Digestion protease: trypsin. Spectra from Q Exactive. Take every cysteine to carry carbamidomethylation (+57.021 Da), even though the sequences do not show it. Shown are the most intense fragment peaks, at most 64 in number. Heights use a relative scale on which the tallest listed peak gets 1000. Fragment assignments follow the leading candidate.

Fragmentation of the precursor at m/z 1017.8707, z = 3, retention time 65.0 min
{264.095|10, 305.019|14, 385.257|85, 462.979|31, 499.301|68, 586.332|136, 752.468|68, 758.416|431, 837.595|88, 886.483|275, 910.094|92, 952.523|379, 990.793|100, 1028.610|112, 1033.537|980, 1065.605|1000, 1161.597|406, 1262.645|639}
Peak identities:
y3	385.257
y4	499.301
y5	586.332
y7	758.416
y8	886.483
y9	1033.537
y10	1161.597
y11	1262.645
b8	952.523
b9	1065.605
Matches:
* AELIQFHILPTYYSLTQFQTASNPLR	0.90
PTMs: none | Formula: C142H215N35O40 | Mass error: +1.2 ppm | Cleavages seen: 10 of 25 | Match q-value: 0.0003 | Neutral mass: 3050.590 Da